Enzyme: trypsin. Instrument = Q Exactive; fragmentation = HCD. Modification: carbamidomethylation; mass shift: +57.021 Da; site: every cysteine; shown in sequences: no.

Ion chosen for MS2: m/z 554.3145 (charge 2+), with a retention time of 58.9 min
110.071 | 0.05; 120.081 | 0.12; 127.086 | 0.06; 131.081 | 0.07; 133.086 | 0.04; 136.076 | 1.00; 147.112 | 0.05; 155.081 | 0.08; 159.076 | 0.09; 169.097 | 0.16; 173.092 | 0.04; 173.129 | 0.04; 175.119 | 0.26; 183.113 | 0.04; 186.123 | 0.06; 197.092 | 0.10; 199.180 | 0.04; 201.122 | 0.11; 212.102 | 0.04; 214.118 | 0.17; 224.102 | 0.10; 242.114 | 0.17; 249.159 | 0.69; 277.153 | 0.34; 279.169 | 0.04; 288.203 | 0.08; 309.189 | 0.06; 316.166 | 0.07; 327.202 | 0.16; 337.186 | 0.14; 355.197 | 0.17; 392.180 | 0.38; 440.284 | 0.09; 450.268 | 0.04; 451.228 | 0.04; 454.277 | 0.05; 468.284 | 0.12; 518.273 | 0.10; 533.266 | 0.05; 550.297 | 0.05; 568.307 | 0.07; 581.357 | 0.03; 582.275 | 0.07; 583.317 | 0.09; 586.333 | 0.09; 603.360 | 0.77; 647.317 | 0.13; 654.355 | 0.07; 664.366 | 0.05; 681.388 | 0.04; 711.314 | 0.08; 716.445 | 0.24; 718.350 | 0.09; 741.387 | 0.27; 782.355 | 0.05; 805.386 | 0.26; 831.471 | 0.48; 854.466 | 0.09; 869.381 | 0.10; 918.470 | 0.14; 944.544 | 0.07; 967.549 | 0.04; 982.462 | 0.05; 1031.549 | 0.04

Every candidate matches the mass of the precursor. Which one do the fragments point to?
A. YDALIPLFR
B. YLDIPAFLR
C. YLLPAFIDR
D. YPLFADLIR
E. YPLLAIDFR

Answer: B
The b and y ion matches total 2 for A, 7 for B, 5 for C, 3 for D and 3 for E.

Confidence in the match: very strong, 99%
Matched peaks: 120.081: immonium F; 136.076: immonium Y; 169.097: internal PA; 175.119: y1; 249.159: a2; 277.153: b2; 288.203: y2; 316.166: internal PAF; 392.180: b3; 586.333: y5-NH3; 603.360: y5; 716.445: y6; 831.471: y7